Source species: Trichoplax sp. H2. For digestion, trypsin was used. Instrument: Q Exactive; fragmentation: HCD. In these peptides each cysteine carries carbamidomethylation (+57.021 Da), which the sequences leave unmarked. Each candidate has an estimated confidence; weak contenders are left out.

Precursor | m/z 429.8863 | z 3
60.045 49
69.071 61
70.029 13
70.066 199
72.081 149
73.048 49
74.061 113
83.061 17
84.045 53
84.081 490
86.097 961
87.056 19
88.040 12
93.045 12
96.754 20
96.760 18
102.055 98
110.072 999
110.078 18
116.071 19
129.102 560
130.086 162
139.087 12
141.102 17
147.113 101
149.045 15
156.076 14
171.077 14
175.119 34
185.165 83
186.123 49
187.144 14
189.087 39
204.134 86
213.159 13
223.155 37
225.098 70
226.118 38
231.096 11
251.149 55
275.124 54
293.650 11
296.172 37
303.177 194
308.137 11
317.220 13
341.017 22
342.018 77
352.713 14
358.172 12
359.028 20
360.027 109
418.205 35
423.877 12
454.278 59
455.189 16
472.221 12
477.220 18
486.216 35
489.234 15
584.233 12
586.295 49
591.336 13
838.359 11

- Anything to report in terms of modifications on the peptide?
  The answer is no.

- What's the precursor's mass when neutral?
  (m/z − 1.00728) × 3 = 1286.637 Da.

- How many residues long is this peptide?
  Number of residues: 11.

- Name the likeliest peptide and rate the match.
  HSTEEIHHIGK
Probability: 99%

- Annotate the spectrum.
  S immonium 60.045
y1^2 74.061
E-H2O immonium 84.045
K-NH3 immonium 84.081
L/I immonium 86.097
E immonium 102.055
H immonium 110.072
y1-H2O 129.102
y1-NH3 130.086
y1 147.113
ST-H2O internal 171.077
y2-H2O 186.123
ST internal 189.087
y2 204.134
IH-CO internal 223.155
b2 225.098
TE internal 231.096
IH internal 251.149
HH internal 275.124
y5^2 296.172
b3-H2O 308.137
y3 317.220
y6^2 352.713
y4 454.278
b4 455.189
b8-H2O^2 477.220
b8^2 486.216
b5 584.233
y5 591.336

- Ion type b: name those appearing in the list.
  b2, b4, b5 and b8.

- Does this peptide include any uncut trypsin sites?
  No missed cleavages.